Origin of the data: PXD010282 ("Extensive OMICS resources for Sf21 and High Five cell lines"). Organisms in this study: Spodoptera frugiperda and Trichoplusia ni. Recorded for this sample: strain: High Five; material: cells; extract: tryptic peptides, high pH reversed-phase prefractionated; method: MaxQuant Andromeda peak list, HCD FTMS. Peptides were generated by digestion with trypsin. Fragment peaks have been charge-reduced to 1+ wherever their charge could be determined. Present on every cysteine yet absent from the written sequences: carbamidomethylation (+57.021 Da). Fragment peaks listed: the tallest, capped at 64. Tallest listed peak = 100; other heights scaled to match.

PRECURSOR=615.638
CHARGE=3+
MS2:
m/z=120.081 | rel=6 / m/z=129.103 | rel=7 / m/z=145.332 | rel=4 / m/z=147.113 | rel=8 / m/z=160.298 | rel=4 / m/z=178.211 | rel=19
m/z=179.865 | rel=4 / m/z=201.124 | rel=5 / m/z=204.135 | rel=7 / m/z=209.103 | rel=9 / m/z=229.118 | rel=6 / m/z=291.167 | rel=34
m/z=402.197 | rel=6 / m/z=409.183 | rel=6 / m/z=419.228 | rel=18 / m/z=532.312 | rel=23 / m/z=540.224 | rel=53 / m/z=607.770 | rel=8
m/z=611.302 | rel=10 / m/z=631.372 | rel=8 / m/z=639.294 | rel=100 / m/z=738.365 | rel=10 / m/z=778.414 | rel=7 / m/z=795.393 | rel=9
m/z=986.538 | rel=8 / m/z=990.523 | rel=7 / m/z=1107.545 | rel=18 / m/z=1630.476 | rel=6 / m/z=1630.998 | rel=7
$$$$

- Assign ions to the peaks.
  y1: 147.113
y2: 204.135
y3: 291.167
y4: 419.228
y5: 532.312
y6: 631.372
y7: 778.414
y11: 1107.545
b2: 209.103
b4: 409.183
b5: 540.224
b6: 639.294
b7: 738.365
b8: 795.393
b12^2: 607.770
y1-H2O: 129.103
y4-NH3: 402.197
a6: 611.302

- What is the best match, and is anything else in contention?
  HAAEMVVGSGQM[Oxidation]VLQSGK
Reliability: 99%

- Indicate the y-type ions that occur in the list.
  y1, y2, y3, y4, y5, y6, y7 and y11.

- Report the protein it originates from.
  Pyrroline-5-carboxylate reductase (LOC113496805, A0A7E5VUL6, Trichoplusia ni), residues 216 to 233.

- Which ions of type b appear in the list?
  b2, b4, b5, b6, b7, b8 and b12.